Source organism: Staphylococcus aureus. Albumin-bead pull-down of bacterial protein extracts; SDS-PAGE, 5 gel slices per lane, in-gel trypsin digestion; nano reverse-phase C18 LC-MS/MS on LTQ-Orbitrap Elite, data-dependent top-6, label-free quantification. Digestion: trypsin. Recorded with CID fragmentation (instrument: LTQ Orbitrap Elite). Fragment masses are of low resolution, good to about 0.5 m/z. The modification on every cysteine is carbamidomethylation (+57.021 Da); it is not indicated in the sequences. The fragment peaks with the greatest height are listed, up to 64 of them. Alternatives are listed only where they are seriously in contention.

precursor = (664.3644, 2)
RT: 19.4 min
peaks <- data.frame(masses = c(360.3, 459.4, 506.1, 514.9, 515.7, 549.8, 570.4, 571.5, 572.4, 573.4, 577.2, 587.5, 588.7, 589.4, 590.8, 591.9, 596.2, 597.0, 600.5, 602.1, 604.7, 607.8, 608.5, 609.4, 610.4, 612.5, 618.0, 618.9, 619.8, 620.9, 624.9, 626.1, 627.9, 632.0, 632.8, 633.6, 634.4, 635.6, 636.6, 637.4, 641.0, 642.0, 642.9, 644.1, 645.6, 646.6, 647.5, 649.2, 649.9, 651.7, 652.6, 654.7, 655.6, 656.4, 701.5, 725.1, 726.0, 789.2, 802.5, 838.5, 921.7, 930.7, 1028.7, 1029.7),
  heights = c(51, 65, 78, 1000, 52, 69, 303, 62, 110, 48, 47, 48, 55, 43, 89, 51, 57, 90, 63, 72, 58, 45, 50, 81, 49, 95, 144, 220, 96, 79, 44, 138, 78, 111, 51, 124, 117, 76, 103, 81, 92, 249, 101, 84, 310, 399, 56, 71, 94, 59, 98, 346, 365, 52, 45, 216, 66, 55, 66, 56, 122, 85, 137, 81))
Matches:
1) LGEPETEIVKGR | firm
Calculated mass: 1326.7143 Da
Precursor error: -0.1 ppm
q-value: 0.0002
Residues the ladder does not order: L1-E3, P4-E5, K10-R12
What each peak is: 360.3: y3, 459.4: y4, 514.9: y9^2, 570.4: y10-H2O^2, 572.4: y5, 573.4: y5+i, 655.6: prec-H2O^2, 701.5: y6, 802.5: y7, 1028.7: y9, 1029.7: y9+i